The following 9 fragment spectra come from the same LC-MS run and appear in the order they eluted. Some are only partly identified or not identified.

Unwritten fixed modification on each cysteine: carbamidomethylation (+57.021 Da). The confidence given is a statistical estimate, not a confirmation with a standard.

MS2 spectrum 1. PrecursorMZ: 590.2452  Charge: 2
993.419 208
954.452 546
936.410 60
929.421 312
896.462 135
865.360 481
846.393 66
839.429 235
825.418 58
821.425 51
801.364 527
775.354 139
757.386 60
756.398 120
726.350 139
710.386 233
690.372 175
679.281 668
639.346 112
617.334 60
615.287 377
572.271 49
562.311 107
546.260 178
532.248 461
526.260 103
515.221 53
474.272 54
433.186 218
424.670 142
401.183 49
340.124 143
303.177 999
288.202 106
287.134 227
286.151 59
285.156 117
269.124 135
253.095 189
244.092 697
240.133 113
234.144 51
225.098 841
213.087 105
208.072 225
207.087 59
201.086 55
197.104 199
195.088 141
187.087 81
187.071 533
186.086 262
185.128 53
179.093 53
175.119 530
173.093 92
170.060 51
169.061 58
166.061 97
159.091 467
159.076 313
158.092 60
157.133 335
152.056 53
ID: GEGAWM[+15.9949]NDQR, probability 99%
Calculated mass: 1178.4775 Da
Backbone bonds with an ion: 7 of 9
Protein: Inositol-1-monophosphatase (SPO3012, Q5LP40)
Protein's organism: Ruegeria pomeroyi
Measured neutral mass: 1178.476 Da
Residues whose order the peaks leave open: G1-E2, N7-D8
Fragment annotation:
mz,ion
158.092,y1-NH3
159.076,a2
159.091,imm W
169.061,b2-H2O
175.119,y1
187.071,b2
244.092,b3
286.151,y2-NH3
303.177,y2
401.183,y6-CH4SO++
424.670,y6-NH3++
433.186,y6++
515.221,y4-NH3
532.248,y4
615.287,y5-CH4SO
679.281,y5
801.364,y6-CH4SO
865.360,y6
929.421,y8-CH4SO
993.419,y8
Likely also present: SHDEALTYSR (2+), giving b2 225.098, b3 340.124, y4 526.260, y5 639.346, y6 710.386, y7 839.429, y8 954.452

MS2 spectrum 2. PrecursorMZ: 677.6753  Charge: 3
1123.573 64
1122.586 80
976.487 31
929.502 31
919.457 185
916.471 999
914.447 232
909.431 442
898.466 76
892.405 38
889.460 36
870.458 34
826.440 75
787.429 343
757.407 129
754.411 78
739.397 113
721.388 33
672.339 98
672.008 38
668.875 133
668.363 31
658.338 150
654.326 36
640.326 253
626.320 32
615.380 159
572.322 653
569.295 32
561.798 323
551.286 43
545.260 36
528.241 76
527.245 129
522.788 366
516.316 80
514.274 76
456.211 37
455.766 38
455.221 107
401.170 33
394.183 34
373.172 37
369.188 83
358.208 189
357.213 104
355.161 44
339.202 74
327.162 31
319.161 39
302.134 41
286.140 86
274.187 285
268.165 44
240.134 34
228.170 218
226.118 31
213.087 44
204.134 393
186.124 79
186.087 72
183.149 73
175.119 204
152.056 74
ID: ANAHFRPDPDRPPLGADGK, probability 90%
Calculated mass: 2030.0082 Da
Backbone bonds with an ion: 6 of 18
Protein: Sarcosine oxidase, alpha subunit family (SPO2345, Q5LQY7)
Protein's organism: Ruegeria pomeroyi
Measured neutral mass: 2030.004 Da
Residues whose order the peaks leave open: A1-N2, A3-H4, F5-D8, P9-R11, P12-A16, G18-K19
Fragment annotation:
mz,ion
186.087,b2
186.124,y2-H2O
204.134,y2
268.165,PLG internal
302.134,y3-NH3
319.161,y3
339.202,PLGA internal
369.188,RPD internal
373.172,y4-NH3
394.183,b4
455.221,b8++
561.798,y11++
640.326,y7-NH3
672.008,prec-NH3+++
754.411,y8
892.405,b8-NH3
909.431,b8
914.447,b17++
1122.586,y11

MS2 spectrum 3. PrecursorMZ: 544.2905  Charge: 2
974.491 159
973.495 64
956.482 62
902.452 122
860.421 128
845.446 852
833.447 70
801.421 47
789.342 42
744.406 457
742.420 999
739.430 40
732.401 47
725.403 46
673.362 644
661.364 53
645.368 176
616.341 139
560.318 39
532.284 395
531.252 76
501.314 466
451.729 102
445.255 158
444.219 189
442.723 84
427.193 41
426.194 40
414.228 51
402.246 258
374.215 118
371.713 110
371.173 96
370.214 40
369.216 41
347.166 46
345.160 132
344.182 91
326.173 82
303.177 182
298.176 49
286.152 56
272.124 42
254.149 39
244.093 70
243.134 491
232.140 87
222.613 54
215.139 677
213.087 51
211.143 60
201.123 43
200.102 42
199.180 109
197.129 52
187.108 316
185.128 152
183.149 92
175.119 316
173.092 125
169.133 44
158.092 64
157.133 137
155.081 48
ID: LETAGDVVAGR, probability 99%
Calculated mass: 1086.5669 Da
Backbone bonds with an ion: 10 of 10
Protein: Na/Pi-cotransporter family protein (SPOA0211, Q5LL18)
Protein's organism: Ruegeria pomeroyi
Measured neutral mass: 1086.566 Da
Residues whose order the peaks leave open: none
Fragment annotation:
mz,ion
155.081,TA-H2O internal
158.092,y1-NH3
173.092,TA internal
175.119,y1
215.139,a2
232.140,y2
243.134,b2
244.093,AGD internal
272.124,GDV internal
286.152,y3-NH3
303.177,y3
326.173,b3-H2O
344.182,b3
402.246,y4
501.314,y5
616.341,y6
673.362,y7
744.406,y8
845.446,y9
956.482,y10-H2O
974.491,y10

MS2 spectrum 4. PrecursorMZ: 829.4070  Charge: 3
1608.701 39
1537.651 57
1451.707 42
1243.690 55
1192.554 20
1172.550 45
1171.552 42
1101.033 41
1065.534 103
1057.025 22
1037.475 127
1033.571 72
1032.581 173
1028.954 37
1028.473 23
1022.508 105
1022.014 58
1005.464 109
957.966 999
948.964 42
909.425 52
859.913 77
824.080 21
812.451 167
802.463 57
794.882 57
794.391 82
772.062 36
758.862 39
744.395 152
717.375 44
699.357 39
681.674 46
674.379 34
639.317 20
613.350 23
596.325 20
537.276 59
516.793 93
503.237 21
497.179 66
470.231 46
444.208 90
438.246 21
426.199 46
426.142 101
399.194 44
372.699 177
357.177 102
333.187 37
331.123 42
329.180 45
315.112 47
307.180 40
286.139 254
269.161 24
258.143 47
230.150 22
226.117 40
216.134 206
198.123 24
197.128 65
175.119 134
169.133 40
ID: GDLASKPVMAAATGATGQDMPGQRR, probability 90%
Calculated mass: 2485.2166 Da
Backbone bonds with an ion: 12 of 24
Protein: Sarcosine oxidase, gamma subunit family (SPO2344, Q5LQY8)
Protein's organism: Ruegeria pomeroyi
Measured neutral mass: 2485.199 Da
Residues whose order the peaks leave open: G1-D2, A11-D19, P21-R24
Fragment annotation:
mz,ion
169.133,PV-CO internal
175.119,y1
197.128,PV internal
198.123,SK-H2O internal
216.134,SK internal
258.143,a3
286.139,b3
307.180,y5++
329.180,a4
357.177,b4
372.699,y6++
426.199,b5-H2O
444.208,b5
596.325,y5-NH3
613.350,y5
744.395,y6
758.862,y15++
772.062,y23+++
794.391,y16++
859.913,y17++
909.425,y18++
948.964,y19-H2O++
957.966,y19++
1005.464,b22-H2O++
1022.014,y20++
1022.508,y20++ isotope
1057.025,y21-NH3++
1065.534,y21++
1101.033,y22++

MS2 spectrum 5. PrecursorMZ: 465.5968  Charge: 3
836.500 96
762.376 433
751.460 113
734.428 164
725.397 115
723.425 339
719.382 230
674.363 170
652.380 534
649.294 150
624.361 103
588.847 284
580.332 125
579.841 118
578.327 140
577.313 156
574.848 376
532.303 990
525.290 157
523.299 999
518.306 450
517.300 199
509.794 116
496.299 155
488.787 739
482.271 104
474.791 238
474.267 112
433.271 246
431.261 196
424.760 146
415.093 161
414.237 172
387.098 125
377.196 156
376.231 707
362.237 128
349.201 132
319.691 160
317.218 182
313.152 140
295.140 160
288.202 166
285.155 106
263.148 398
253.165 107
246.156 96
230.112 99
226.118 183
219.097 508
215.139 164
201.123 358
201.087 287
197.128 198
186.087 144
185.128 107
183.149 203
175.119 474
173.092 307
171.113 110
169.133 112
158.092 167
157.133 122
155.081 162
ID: RRPDLLPQSLAE, probability 65% / RRPDLLPQSIAE, probability 35%
Measured neutral mass: 1393.769 Da
Fragment annotation, assuming the first:
mz,ion
201.087,y2-H2O
219.097,y2
263.148,b4++
295.140,PQS-H2O internal
313.152,PQS internal
319.691,b5++
376.231,b6++
424.760,b7++
482.271,RPDL internal
488.787,b8++
523.299,b9-H2O++
525.290,b4
532.303,b9++
579.841,b10-H2O++
580.332,b10-NH3++
588.847,b10++
624.361,b11++
734.428,b6-NH3
751.460,b6

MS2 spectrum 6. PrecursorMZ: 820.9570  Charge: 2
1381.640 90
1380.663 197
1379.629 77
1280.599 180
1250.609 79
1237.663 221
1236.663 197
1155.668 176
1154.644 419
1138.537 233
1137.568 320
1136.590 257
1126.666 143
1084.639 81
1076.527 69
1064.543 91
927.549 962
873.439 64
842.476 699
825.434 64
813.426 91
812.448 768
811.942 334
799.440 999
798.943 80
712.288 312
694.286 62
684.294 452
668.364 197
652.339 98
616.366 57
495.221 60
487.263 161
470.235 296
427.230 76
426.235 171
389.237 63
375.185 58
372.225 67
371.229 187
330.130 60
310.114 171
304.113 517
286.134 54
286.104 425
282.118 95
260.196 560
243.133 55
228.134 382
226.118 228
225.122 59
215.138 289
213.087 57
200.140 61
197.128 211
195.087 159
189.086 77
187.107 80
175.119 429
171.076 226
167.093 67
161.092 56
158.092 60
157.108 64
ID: RLGSVLTDAGLAPQSR, probability 60%
Measured neutral mass: 1639.899 Da
Fragment annotation:
mz,ion
157.108,y1-H2O
158.092,y1-NH3
175.119,y1
470.235,y4-NH3
487.263,y4
799.440,y8
811.942,prec-H2O++
812.448,prec-NH3++
825.434,b8-NH3
842.476,b8
1154.644,b12

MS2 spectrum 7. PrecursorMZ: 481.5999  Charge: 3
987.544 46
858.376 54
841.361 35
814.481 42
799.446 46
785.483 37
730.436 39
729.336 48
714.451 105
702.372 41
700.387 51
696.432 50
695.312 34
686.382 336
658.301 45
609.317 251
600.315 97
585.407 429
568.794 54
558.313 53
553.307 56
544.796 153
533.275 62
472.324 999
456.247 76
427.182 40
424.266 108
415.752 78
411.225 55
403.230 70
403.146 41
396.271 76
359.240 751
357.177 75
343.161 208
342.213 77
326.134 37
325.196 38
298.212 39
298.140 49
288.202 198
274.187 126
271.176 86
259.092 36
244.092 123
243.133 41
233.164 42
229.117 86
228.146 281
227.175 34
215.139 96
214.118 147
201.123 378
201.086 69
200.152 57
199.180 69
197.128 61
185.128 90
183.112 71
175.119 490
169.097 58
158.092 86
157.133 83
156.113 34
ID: VNELSDAEILAIR, probability 99%
Calculated mass: 1441.7777 Da
Backbone bonds with an ion: 10 of 12
Protein: Small ribosomal subunit protein uS13 (rpsM, Q5LW34)
Protein's organism: Ruegeria pomeroyi
Measured neutral mass: 1441.778 Da
Residues whose order the peaks leave open: V1-N2, S5-D6
Fragment annotation:
mz,ion
157.133,LA-CO internal
158.092,y1-NH3
175.119,y1
183.112,LS-H2O internal
185.128,LA internal
199.180,IL-CO internal
201.086,AE internal
201.123,LS internal
214.118,b2
215.139,EL-CO internal
227.175,IL internal
243.133,EL internal
244.092,NE internal
271.176,y2-NH3
288.202,y2
298.212,ILA internal
326.134,b3-NH3
342.213,y3-NH3
343.161,b3
357.177,NEL internal
359.240,y3
403.146,SDAE internal
456.247,b4
472.324,y4
585.407,y5
658.301,b6
696.432,y6-H2O
714.451,y6
729.336,b7
785.483,y7
841.361,b8-NH3
858.376,b8
987.544,y9
Likely also present: RAPVEVFHEALDNIKPSVEVR (5+), giving b2 228.146, y2 274.187, b3 325.196, y3 403.230, b4 424.266, b5 553.307, y6 686.382, b7 799.446, y7 814.481

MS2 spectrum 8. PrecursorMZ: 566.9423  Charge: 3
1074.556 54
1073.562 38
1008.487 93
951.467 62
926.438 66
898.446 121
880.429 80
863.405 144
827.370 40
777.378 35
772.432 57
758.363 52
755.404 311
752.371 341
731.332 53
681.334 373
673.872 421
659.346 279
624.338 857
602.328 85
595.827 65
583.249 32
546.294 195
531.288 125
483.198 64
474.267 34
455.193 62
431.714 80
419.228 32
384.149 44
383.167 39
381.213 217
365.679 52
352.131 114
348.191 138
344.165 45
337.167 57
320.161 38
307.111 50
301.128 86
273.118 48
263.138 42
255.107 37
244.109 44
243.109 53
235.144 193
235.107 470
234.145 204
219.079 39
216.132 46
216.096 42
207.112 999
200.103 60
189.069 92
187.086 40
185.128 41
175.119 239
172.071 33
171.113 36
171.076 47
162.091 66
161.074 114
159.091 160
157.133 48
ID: SFLAGNTGAQAGGWFSK, probability 90%
Calculated mass: 1697.8162 Da
Backbone bonds with an ion: 10 of 16
Protein: Bacterial extracellular solute-binding protein, family 7 (SPO2573, Q5LQB9)
Protein's organism: Ruegeria pomeroyi
Measured neutral mass: 1697.805 Da
Residues whose order the peaks leave open: S1-F2, G5-T7, G12-W14, S16-K17
Fragment annotation:
mz,ion
157.133,LA-CO internal
159.091,imm W
172.071,GN internal
185.128,LA internal
200.103,AQ internal
207.112,a2
216.096,NT internal
216.132,y2-H2O
234.145,y2
235.107,b2
243.109,AGN internal
244.109,GW internal
255.107,GNT-H2O internal
273.118,GNT internal
301.128,GGW internal
348.191,b3
381.213,y3
419.228,b4
431.714,y8-H2O++
681.334,y6
731.332,b8-NH3
752.371,y7
863.405,y8-NH3
880.429,y8
951.467,y9
1008.487,y10

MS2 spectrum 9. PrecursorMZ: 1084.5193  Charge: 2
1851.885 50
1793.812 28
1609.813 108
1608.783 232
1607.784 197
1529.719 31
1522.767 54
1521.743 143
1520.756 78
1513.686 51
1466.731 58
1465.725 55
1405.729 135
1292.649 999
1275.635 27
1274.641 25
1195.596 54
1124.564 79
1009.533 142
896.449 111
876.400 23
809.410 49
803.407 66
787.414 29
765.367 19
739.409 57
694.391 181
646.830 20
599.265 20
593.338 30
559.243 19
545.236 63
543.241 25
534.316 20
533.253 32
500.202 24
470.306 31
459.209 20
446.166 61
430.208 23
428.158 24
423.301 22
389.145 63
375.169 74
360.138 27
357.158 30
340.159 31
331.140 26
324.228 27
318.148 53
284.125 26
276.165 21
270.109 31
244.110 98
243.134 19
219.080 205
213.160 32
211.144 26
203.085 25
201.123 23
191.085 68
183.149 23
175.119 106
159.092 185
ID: SMVGWSDLPADLSDTGFLTR, probability 99%
Calculated mass: 2167.0256 Da
Backbone bonds with an ion: 16 of 19
Protein: Phosphoglycerate mutase family protein (SPO0404, Q5LWD8)
Protein's organism: Ruegeria pomeroyi
Measured neutral mass: 2167.024 Da
Residues whose order the peaks leave open: S1-M2, G16-L18
Fragment annotation:
mz,ion
159.092,imm W
175.119,y1
183.149,LP-CO internal
191.085,a2
201.123,LS internal
211.144,LP internal
219.080,b2
244.110,GW internal
276.165,y2
284.125,PAD internal
318.148,b3
331.140,GWS internal
357.158,b4-H2O
375.169,b4
389.145,WSD internal
430.208,VGWS internal
446.166,GWSD internal
543.241,b5-H2O
593.338,y5
599.265,PADLSD internal
646.830,y12++
694.391,y6
809.410,y7
876.400,b8
896.449,y8
1009.533,y9
1124.564,y10
1195.596,y11
1274.641,y12-H2O
1275.635,y12-NH3
1292.649,y12
1405.729,y13
1520.756,y14
1607.784,y15
1608.783,y15 isotope

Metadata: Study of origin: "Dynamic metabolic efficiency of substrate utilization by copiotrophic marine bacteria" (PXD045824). Organisms in this study: Alteromonas macleodii and Ruegeria pomeroyi DSS-3. Sample conditions: strain: DSS-3; material: cells; medium: acetate. The sample was digested using trypsin. The mass spectrometer used for acquisition was Orbitrap Fusion.